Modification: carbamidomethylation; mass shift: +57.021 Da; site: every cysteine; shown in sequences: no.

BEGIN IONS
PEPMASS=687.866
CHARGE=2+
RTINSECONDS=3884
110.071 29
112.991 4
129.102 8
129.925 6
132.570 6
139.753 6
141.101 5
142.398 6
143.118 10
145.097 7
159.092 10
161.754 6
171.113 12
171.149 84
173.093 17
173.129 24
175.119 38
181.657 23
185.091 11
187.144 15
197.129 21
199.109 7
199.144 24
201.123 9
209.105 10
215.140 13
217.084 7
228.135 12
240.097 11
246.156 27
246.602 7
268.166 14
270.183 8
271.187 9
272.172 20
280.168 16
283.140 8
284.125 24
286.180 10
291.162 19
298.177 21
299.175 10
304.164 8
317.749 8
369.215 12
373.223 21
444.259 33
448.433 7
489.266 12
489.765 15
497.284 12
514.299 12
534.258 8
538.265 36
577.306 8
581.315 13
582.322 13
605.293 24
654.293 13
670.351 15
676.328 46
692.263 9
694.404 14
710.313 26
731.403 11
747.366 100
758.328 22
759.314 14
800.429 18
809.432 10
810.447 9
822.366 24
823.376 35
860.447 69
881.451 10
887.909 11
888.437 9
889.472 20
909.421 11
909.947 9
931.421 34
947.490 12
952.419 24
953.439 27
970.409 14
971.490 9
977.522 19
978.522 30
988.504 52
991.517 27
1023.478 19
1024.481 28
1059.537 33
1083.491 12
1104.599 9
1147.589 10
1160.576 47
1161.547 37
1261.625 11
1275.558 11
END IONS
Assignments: y1 = 175.119, y2 = 304.164, y4 = 534.258, y5 = 605.293, y6 = 676.328, y7 = 747.366, y8 = 860.447, y9 = 988.504, y10 = 1059.537, y11 = 1160.576, y12 = 1261.625, b2 = 215.140, y9-NH3 = 971.490, b2-H2O = 197.129, b3-H2O = 298.177, b4-H2O = 369.215, a2 = 187.144
Plausible peptides: {"ITTAQLAAATEER": "99%"}
Modified residues: none; Chemical formula: C57H99N17O22; Calculated monoisotopic mass: 1373.7151 Da; Explained intensity: 29%; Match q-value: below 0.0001; Source protein: HTH-type transcriptional regulator RamB (ramB, P9WMI1); Measured neutral mass: 1373.717 Da; Order not shown by the fragments: T10-E11
Probably co-isolated: VVSLQQEDHAELGDYEAR, 3+, precursor 687.00. Ions: b2 = 199.144, y2 = 246.156, y4 = 538.265, y6 = 710.313, y9 = 1023.478, y11 = 1275.558

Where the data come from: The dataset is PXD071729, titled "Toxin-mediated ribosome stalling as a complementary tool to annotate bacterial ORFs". Organism of origin: Mycobacterium tuberculosis H37Rv. Digestion: trypsin. Measured on Orbitrap Eclipse.